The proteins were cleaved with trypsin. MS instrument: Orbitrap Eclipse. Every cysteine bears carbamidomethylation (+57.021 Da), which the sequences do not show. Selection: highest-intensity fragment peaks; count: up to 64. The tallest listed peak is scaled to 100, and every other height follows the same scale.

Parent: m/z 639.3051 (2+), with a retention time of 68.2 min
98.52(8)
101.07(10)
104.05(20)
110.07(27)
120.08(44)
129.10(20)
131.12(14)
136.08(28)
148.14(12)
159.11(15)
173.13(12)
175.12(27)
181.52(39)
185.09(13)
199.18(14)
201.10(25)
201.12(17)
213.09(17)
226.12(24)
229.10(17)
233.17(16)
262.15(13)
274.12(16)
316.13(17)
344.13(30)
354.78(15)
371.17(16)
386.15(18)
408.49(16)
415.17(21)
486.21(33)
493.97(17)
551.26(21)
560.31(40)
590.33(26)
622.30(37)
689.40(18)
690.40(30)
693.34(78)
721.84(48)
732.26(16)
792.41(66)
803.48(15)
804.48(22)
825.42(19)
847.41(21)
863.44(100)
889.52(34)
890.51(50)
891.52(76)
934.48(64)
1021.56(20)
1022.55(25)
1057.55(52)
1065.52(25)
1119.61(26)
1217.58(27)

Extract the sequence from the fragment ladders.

For the precursor at m/z 639.3051 in charge state 2+, the neutral mass is 1276.596 Da.

With water plus a proton (19.018) as the starting point, the y ladder from the C-terminus reads:
y1 175.12: +156.10 = R
y2 262.15: +87.03 = S
y? 551.26: +289.11 = a gap, not read here
y? 622.30: +71.04 = A
y? 693.34: +71.04 = A
y? 792.41: +99.07 = V
y? 863.44: +71.03 = A
y? 934.48: +71.04 = A
y? 1065.52: +131.04 = M
Final y -> MH+: 212.08 = maybe D + P; order not shown

b ions: N-terminus first, starting mass one proton (1.007):
b2 213.09: +212.08 = maybe D + P; order not shown
b3 344.13: +131.04 = M
b4 415.17: +71.04 = A
b5 486.21: +71.04 = A

Partial sequence: [212.08 Da]MAAVAA[289.11 Da]SR.

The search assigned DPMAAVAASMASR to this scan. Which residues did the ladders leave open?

212.08: DP, 212.080 by calculation
289.11: SMA, 289.110 by calculation
Peptide mass: 1276.590 Da (calculated).

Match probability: 99%
Ion assignments:
- 104.05: immonium M
- 175.12: y1
- 185.09: a2
- 213.09: b2
- 262.15: y2
- 274.12: MAA internal
- 316.13: a3
- 344.13: b3
- 415.17: b4
- 486.21: b5
- 551.26: y5
- 622.30: y6
- 693.34: y7
- 792.41: y8
- 863.44: y9
- 934.48: y10
- 1065.52: y11